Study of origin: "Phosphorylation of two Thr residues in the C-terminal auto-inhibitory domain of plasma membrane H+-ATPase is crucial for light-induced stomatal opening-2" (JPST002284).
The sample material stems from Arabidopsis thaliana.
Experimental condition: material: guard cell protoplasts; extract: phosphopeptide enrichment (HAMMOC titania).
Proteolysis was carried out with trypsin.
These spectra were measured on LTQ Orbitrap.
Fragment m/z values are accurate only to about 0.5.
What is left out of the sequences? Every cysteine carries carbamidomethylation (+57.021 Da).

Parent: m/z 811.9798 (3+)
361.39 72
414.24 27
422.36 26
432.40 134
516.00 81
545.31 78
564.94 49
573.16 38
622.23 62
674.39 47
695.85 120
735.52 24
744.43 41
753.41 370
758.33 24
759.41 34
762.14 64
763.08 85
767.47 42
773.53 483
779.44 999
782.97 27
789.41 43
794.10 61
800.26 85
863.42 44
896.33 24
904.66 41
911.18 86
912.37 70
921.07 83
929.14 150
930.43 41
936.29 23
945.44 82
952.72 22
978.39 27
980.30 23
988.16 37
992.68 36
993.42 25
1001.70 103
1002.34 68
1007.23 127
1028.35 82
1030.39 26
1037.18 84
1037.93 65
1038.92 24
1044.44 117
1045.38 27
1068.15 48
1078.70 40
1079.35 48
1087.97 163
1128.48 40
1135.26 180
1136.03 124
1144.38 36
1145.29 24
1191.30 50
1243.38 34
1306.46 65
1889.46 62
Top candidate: SNGYGDDGYDFDGS[Phospho]DDEIATLK
Conf.: near certain
Runners-up: none in contention
Modifications: phosphorylation on S14 | Calculated monoisotopic mass: 2432.9169 Da | Explained intensity: 64% | Bonds covered: 15 of 21 | Measured neutral mass: 2432.918 Da | Order not fixed by the main ion series: S1-Y4, G8-Y9, G13-S14, L21-K22
Marked peaks: 361.39 = y3; 422.36 = b4; 432.40 = y4; 516.00 = y10-H3PO4++; 545.31 = y5; 564.94 = y10++; 622.23 = y11++; 674.39 = y6; 695.85 = y12++; 744.43 = y13-H2O++; 753.41 = y13++; 779.44 = parent-H3PO4+++; 789.41 = y7; 863.42 = y15++; 896.33 = b17-H3PO4++; 904.66 = y8; 921.07 = y16++; 929.14 = b9 or y17-H3PO4++; 945.44 = b17++; 978.39 = y17++; 1001.70 = b18++; 1007.23 = y18++; 1028.35 = b19-H2O++; 1030.39 = y10-H3PO4; 1037.18 = b19++; 1044.44 = b10; 1045.38 = b10 isotope; 1068.15 = y20-H3PO4++; 1087.97 = b20++; 1128.48 = y10; 1191.30 = b11; 1306.46 = b12; 1889.46 = b17